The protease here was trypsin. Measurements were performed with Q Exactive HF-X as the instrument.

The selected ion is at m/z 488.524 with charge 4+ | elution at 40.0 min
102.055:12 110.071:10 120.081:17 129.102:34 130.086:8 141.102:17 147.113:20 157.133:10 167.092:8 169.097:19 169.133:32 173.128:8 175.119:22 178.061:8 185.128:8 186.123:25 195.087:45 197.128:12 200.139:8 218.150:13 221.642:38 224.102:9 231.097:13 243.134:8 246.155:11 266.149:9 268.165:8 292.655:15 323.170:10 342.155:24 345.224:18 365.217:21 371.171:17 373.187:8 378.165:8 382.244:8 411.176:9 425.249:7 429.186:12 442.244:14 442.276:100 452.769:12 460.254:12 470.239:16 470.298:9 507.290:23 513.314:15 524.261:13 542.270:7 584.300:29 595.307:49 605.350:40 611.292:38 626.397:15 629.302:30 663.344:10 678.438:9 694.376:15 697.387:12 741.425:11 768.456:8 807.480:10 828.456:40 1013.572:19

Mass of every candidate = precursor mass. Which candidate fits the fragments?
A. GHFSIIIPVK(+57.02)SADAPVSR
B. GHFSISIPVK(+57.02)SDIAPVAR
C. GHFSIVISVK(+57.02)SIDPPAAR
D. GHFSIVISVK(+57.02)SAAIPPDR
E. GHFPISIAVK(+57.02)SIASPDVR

Choice B, GHFSISIPVK(+57.02)SDIAPVAR. Compare the matched b and y ions: 5 for A, 18 for B, 6 for C, 5 for D and 3 for E.

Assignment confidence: probable, 90%
Marked peaks:
  442.276 y4
  195.087 b2
  828.456 y8
  605.350 y11^2
  611.292 b6-18
  221.642 y4^2
  169.133 internal PV-28
  629.302 b6
  584.300 internal PVK(+57.02)SD
  342.155 b3
  507.290 y9^2
  175.119 y1
  169.097 internal AP
  1013.572 y9
  345.224 y3
  120.081 imm F
  141.102 internal AP-28
  513.314 y5
  626.397 y6
  524.261 b5-18
  697.387 internal PVK(+57.02)SDI
  197.128 internal PV
  429.186 b4
  741.425 y7
  246.155 y2
  663.344 b12^2
  110.071 imm H
  157.133 internal IA-28
  411.176 b4-18
  382.244 internal PVK(+57.02)
  167.092 a2
  268.165 internal APV
  185.128 internal IA
  542.270 b5
  425.249 y4-17